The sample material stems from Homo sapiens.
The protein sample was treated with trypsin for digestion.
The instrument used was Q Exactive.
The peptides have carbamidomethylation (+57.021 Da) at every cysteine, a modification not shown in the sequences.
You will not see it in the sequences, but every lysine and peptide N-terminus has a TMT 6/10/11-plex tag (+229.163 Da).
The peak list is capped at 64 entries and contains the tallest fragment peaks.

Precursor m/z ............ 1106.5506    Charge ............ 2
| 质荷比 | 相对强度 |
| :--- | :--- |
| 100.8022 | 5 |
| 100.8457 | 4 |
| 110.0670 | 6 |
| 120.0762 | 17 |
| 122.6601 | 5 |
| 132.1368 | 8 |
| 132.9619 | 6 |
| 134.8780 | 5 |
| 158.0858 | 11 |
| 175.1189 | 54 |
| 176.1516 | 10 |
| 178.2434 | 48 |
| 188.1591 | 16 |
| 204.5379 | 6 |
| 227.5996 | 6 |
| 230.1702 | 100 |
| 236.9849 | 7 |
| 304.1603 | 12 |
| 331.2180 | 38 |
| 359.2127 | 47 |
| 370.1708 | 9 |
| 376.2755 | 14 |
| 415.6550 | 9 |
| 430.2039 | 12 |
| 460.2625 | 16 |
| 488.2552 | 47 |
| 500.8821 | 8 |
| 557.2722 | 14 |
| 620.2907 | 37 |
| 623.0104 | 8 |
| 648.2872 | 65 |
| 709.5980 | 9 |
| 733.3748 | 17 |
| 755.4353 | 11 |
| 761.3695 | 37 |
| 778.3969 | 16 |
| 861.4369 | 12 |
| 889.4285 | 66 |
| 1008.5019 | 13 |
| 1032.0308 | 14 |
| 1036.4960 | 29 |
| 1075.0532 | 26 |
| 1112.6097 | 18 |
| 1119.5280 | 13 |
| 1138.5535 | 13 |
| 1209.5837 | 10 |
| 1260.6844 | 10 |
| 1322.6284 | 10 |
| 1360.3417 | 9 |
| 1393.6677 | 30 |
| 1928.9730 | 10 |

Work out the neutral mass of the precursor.
Applying (m/z − 1.00728) × 2 yields 2211.087 Da.

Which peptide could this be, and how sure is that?
#1 EECLQFTANALALAM(ox)ER | high, 99%

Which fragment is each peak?
175.1189: y1
304.1603: y2
359.2127: b1
488.2552: b2
648.2872: b3
761.3695: b4
889.4285: b5
1036.4960: b6
1322.6284: b9
1393.6677: b10
755.4353: y7-CH4SO
1112.6097: y11-CH4SO
1119.5280: b7-H2O
331.2180: a1
460.2625: a2
620.2907: a3
733.3748: a4
861.4369: a5
1008.5019: a6
230.1702: cleaved tag

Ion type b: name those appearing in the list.
b1, b2, b3, b4, b5, b6, b9 and b10.

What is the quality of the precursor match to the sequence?
Calculated m/z: 1106.5506; error: 0.0 ppm.

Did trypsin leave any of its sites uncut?
No.